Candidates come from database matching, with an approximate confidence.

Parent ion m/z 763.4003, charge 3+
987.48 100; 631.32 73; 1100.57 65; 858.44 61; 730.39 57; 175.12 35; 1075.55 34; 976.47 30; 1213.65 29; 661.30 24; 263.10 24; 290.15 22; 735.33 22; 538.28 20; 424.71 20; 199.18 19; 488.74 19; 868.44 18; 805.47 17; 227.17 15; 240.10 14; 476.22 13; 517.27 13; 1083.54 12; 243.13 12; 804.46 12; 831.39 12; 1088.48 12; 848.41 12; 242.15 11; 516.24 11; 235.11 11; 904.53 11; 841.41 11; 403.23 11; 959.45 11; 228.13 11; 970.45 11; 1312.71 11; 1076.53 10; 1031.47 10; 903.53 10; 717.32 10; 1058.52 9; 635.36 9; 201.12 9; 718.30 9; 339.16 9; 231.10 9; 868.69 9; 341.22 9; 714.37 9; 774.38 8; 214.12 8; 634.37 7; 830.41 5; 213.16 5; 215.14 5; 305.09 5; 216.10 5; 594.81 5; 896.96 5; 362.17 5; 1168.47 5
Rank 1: FDVNTSAIQVLIEQVNNLDR
Est. probability: 99%
Mods: none
Molecular formula: C99H162N28O34
Precursor mass error: -0.8 ppm
Backbone bonds with an ion: 16 of 19
Protein match: Clathrin heavy chain (PSYICH_LOCUS11920, A0A9P0GDL2)
Species: Psylliodes chrysocephalus
Measured neutral mass: 2287.179 Da
Ion assignments:
mz,ion
175.12,y1
199.18,internal LI-CO
213.16,internal VL
214.12,internal VN
215.14,internal IE-CO
216.10,internal NT
227.17,internal LI
228.13,internal QV
235.11,a2
242.15,internal IQ
243.13,internal IE
263.10,b2
290.15,y2
341.22,internal IQV
362.17,b3
403.23,y3
476.22,b4
517.27,y4
631.32,y5
717.32,b7-H2O
718.30,b7-NH3
730.39,y6
735.33,b7
830.41,b8-H2O
831.39,b8-NH3
841.41,y7-NH3
848.41,b8
858.44,y7
959.45,b9-NH3
970.45,y8-NH3
976.47,b9
987.48,y8
1058.52,b10-NH3
1075.55,b10
1083.54,y9-NH3
1100.57,y9
1213.65,y10
1312.71,y11

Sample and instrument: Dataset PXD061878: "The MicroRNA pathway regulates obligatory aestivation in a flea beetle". Species of origin: Psylliodes chrysocephalus. The sample: material: whole body, adult females (pool of 4). Cleaved with trypsin. The peptide ions were fragmented by HCD; the mass spectrometer was Q Exactive.